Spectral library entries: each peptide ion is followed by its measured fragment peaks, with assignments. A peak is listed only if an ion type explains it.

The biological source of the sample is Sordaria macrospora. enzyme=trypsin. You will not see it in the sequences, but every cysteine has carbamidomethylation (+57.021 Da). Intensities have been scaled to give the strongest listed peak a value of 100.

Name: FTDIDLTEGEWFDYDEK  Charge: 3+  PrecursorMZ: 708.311
1188.47|28 "y9", 1002.43|33 "y7",
985.38|11 "y7-NH3", 816.34|99 "y6",
669.27|68 "y5", 592.26|17 "b5",
574.25|7 "b5-H2O", 554.24|40 "y4",
541.19|6 "internal FDYD", 391.18|21 "y3",
364.15|14 "b3", 346.14|9 "b3-H2O",
344.14|7 "internal DID", 279.10|7 "internal DY",
276.16|25 "y2", 258.14|25 "y2-H2O",
249.12|12 "b2", 231.10|7 "internal TE",
229.12|7 "internal DI", 221.13|18 "a2",
213.09|6 "internal TE-H2O", 201.12|13 "internal DI-CO",
187.07|17 "internal EG", 159.09|100 "W immonium",
147.11|13 "y1"
Probability: 99%